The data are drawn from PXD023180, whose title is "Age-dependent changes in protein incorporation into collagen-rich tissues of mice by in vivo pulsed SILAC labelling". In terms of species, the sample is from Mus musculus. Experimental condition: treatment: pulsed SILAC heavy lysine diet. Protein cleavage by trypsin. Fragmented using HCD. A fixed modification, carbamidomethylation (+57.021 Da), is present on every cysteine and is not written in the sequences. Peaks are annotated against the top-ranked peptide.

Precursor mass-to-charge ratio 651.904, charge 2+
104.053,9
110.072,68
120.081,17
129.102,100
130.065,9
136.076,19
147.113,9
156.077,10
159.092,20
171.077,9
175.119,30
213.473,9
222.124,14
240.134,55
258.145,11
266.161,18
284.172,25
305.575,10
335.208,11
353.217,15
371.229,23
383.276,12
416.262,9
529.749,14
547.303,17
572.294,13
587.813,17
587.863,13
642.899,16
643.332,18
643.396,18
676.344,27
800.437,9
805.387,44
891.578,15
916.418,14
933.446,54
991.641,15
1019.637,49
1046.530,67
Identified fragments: imm(H) at 110.07; y1-H2O at 129.10; y1 at 147.11; y2-H2O at 266.16; y2 at 284.17; b3 at 383.28; parent-H2O 2+ at 642.90; parent-NH3 2+ at 643.40; b9 at 891.58; a10 at 991.64; b10 at 1019.64
Peptide: LLRVPAGLAQHK, fairly confident, 90%
Modifications: none
Theoretical neutral mass: 1301.7932 Da
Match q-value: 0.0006
Source protein: Decorin (Dcn, P28654)
Location: 276-287
Species: Mus musculus
Order not fixed by the main ion series: L1-R3, V4-A9
Looks chimeric with: EKLQEEMLQR (2+, m/z 652.34): y1 at 175.12; b2 at 258.15; b3 at 371.23; y3 at 416.26; y4 at 547.30; y5 at 676.34; y6 at 805.39; y7 at 933.45; y8 at 1046.53